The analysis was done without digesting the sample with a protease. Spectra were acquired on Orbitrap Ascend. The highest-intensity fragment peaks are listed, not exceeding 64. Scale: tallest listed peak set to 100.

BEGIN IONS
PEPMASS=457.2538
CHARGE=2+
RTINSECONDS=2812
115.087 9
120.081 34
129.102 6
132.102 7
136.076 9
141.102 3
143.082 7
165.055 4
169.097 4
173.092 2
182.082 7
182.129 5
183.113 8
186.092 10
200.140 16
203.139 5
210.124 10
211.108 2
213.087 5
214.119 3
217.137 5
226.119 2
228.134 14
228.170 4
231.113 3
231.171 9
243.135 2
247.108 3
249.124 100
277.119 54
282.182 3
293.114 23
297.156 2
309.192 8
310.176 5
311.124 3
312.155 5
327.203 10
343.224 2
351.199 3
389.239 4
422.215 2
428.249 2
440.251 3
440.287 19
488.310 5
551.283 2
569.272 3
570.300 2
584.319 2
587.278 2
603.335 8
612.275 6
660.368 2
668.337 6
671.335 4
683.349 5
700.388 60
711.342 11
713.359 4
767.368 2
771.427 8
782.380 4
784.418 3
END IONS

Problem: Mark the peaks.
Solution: [(132.102, "y1"), (389.239, "y3"), (488.310, "y4"), (603.335, "y5"), (700.388, "y6"), (771.427, "y7"), (143.082, "b2"), (214.119, "b3"), (243.135, "y2-H2O"), (115.087, "a2"), (312.155, "internal-PDV"), (440.251, "internal-PDVK")]

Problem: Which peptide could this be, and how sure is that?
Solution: AAAPDVKEL [confident, 99%]

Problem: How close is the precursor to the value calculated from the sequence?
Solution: That is an error of +1.5 ppm, since the calculated m/z is 457.2531.

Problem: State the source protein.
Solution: Tenascin (TNC, P24821), residues 114 to 122.

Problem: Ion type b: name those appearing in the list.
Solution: b2 and b3.

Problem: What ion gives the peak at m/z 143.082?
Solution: m/z 143.082, ion b2, the first 2 residues (AA), charge 1+.